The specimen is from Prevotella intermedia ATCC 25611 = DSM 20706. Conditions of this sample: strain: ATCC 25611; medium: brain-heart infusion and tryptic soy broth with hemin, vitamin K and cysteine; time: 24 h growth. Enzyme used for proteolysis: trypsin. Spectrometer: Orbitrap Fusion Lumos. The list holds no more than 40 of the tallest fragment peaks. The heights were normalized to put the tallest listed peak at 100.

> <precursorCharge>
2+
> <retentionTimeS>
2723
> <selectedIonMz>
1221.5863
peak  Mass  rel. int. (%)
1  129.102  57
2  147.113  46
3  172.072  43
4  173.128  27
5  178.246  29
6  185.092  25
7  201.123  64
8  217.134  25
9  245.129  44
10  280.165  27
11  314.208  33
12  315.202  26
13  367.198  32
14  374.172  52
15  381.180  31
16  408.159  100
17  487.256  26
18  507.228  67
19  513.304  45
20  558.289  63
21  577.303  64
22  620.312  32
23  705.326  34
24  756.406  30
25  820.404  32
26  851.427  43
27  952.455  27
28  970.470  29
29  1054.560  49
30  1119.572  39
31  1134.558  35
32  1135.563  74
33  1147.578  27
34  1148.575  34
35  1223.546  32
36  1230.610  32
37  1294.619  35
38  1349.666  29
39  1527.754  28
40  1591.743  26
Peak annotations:
b2 201.123
y1-H2O 129.102
int EPF 374.172
y1 147.113
y6 851.427
b11 1294.619
b10+i 1148.575
int PFELW[Dioxidation] 705.326
b3 314.208
b11-CH4SO 1230.610
b14-CH4SO 1527.754
a2 173.128
b10 1147.578
b14 1591.743
int PFEL 487.256
Shortlist:
* TVLVYGHYDVM[Oxidation]PAEPFELW[Dioxidation]K (confidence 0.35)
* other (confidence 0.65)